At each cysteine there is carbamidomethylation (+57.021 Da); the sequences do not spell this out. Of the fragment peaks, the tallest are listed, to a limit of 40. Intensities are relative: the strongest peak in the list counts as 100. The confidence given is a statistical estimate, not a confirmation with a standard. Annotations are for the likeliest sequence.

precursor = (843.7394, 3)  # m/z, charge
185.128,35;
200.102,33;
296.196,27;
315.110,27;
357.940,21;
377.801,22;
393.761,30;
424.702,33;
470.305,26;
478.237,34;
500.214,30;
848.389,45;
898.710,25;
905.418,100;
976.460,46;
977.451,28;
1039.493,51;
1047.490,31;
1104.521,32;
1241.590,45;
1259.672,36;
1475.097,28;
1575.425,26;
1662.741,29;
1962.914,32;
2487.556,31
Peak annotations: 905.418 [y8], 1039.493 [b9], 976.460 [y9], 848.389 [y7], 1241.590 [b11], 185.128 [internal-AI], 478.237 [y4], 424.702 [y7²⁺], 200.102 [internal-AGA], 1104.521 [y11], 1047.490 [y10], 500.214 [internal-PCIE], 315.110 [internal-GPC], 470.305 [b4-H2O]
Suggested sequence: VFKIDDYSAMAIAGAAGPCIEMAK 0.90
Modifications: only the fixed ones
Chemical formula: C111H177N27O34S3
Matched intensity: 63%
Bonds covered: 8 of 23
Observed mass: 2528.196 Da

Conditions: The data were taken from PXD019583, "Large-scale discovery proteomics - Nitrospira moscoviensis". The sample was taken from Nitrospira moscoviensis. Recorded for this sample: run type: fraction series; strain: M-1; genome: NZ_CP011801.1; material: cells; medium: NOB mineral salts medium with nitrite; setting: membrane bioreactor, steady state; extract: soluble protein fraction, high pH reversed-phase fractionated; fraction: high pH fraction 7. Protease used: trypsin. Recorded on Q Exactive.